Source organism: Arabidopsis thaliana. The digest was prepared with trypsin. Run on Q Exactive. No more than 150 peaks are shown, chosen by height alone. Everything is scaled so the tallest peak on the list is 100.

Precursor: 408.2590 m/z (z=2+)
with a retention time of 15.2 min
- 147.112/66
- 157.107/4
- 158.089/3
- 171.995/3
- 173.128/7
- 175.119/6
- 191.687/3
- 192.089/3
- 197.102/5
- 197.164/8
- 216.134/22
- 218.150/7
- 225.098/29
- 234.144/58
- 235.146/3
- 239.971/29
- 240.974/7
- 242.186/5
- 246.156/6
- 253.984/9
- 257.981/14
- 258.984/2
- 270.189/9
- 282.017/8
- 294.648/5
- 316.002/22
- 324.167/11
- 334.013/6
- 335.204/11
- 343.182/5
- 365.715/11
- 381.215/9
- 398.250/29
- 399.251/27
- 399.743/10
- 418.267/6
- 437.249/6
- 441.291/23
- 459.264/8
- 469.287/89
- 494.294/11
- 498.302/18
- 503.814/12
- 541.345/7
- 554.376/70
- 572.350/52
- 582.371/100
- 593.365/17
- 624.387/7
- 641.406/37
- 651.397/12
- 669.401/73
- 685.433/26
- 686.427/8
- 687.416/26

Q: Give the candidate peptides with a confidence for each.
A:
#1 RLQALSK - 0.98

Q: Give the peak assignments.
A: 147.112 = y1+, 216.134 = y2-H2O+, 234.144 = y2+, 235.146 = y2+ M+1, 270.189 = b2+, 335.204 = b6++, 398.250 = b3+, 399.743 = precursor-NH3++, 418.267 = y4+, 441.291 = a4+, 469.287 = b4+, 554.376 = a5+, 582.371 = b5+, 641.406 = a6+, 651.397 = b6-H2O+, 669.401 = b6+
Likely also present: SHVIYAK, charge 2, m/z 409.23; its peaks: 218.150 = y2+, 225.098 = b2+, 324.167 = b3+, 381.215 = y3+, 437.249 = b4+, 494.294 = y4+, 593.365 = y5+